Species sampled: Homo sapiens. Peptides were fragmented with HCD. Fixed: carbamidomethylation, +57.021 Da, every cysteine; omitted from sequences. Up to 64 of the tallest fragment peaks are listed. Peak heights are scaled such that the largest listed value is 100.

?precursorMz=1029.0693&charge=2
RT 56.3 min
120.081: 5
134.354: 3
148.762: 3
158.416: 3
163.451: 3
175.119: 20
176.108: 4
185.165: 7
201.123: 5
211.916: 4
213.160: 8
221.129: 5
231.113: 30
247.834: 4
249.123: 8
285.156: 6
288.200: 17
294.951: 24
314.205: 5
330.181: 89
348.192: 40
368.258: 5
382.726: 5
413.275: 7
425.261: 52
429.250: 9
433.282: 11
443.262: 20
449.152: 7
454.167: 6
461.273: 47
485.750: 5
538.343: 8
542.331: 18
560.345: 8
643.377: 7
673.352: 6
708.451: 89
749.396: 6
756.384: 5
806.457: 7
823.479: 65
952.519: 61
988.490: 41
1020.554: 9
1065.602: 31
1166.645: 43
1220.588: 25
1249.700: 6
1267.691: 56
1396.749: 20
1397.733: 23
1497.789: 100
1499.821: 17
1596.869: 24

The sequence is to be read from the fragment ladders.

Precursor: m/z 1029.0693; charge: 2+; neutral mass: 2056.124 Da.

y ladder from the C-terminus, baseline water + proton = 19.018:
y1 175.119: +156.101 = R
y2 288.200: +113.081 = L/I
y3 425.261: +137.061 = H
y4 538.343: +113.082 = L/I
y6 708.451: +170.108 = a gap, perhaps A + V, or G + L/I
y7 823.479: +115.028 = perhaps D
y8 952.519: +129.040 = E
y9 1065.602: +113.083 = L/I
y10 1166.645: +101.043 = T
y11 1267.691: +101.046 = T
y12 1396.749: +129.058 = E
y13 1497.789: +101.040 = T
y14 1596.869: +99.080 = V
Difference between MH+ and the last y ion: 460.26 = residues not identified by this step

Start at 1.007 (a proton) and follow the b series from the N-terminus:
b2 249.123: +248.116 = a gap, perhaps F + T
b3 348.192: +99.069 = V
b4 461.273: +113.081 = L/I
b5 560.345: +99.072 = V

Partial sequence: [248.116]VLVTETTLE[115.028][170.108]LHLR. L stands for leucine or isoleucine, which have the same mass.

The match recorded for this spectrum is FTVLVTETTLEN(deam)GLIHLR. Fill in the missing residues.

FT weighs 248.116, for the gap of 248.116.
N(deam) weighs 115.027, for the gap of 115.028.
GL weighs 170.106, for the gap of 170.108.
Total: 2056.120 Da calculated, 2056.124 Da from the precursor.

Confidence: high
Marked peaks: 120.081: Imm-F, 175.119: y(1), 185.165: internal-VL-28, 201.123: internal-TV, 213.160: internal-VL, 221.129: a(2), 231.113: b(2)-18, 249.123: b(2), 288.200: y(2), 314.205: internal-TVL, 330.181: b(3)-18, 348.192: b(3), 413.275: internal-TVLV, 425.261: y(3), 433.282: a(4), 443.262: b(4)-18, 461.273: b(4), 538.343: y(4), 542.331: b(5)-18, 560.345: b(5), 643.377: b(6)-18, 708.451: y(6), 749.396: y(13)^2, 806.457: y(7)-17, 823.479: y(7), 952.519: y(8), 1020.554: prec-17^2, 1065.602: y(9), 1166.645: y(10), 1249.700: y(11)-18, 1267.691: y(11), 1396.749: y(12), 1497.789: y(13), 1596.869: y(14)